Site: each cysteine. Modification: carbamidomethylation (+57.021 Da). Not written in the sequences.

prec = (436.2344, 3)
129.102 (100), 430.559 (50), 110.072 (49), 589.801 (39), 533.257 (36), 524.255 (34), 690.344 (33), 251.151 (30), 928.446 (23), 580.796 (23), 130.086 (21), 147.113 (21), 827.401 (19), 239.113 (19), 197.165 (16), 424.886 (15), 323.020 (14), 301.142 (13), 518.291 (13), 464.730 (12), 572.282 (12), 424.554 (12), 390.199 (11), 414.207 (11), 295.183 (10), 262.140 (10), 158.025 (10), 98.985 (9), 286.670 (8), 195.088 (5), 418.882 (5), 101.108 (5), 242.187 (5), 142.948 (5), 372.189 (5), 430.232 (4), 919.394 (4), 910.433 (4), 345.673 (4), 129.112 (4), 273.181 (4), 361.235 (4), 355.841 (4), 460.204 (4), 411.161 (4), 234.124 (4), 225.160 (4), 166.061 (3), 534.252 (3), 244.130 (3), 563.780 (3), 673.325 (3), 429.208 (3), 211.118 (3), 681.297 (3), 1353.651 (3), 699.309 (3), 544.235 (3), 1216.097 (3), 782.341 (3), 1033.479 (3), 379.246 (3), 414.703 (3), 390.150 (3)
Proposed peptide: KLHTHGDKQDK [near certain, 99%]
Modifications: none
Elemental formula: C55H91N19O18
Precursor error: +1.9 ppm
Share of listed intensity explained: 78%
Protein match: DNA endonuclease RBBP8 (RBBP8, Q99708)
Residues: 760-770
Protein's organism: Homo sapiens
Neutral mass: 1305.681 Da
Explained peaks:
- a1, 101.11
- Imm-H, 110.07
- y1-H2O, 129.10
- y1-NH3, 130.09
- y1, 147.11
- internal HG, 195.09
- internal HT-CO, 211.12
- b2-NH3, 225.16
- internal HT, 239.11
- b2, 242.19
- y2-H2O, 244.13
- internal LH, 251.15
- y2, 262.14
- y6++, 345.67
- y9+++, 355.84
- b3-H2O, 361.24
- y3-H2O, 372.19
- b3, 379.25
- y3, 390.20
- internal THGD, 411.16
- y7++, 414.21
- internal GDKQ, 429.21
- precursor-H2O+++, 430.23
- precursor-NH3+++, 430.56
- y8++, 464.73
- y4, 518.29
- y9-H2O++, 524.26
- y9++, 533.26
- b10-NH3++, 572.28
- b10++, 580.80
- y10++, 589.80
- y6-NH3, 673.33
- y6, 690.34
- y7, 827.40
- y8-H2O, 910.43
- y8, 928.45

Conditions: Taxonomy: Homo sapiens. Sample details: strain: U2OS; treatment: hydroxyurea; time: 24 h; extract: His10-SUMO-2 conjugate purification (denaturing). enzyme=trypsin. Fragmentation type: HCD.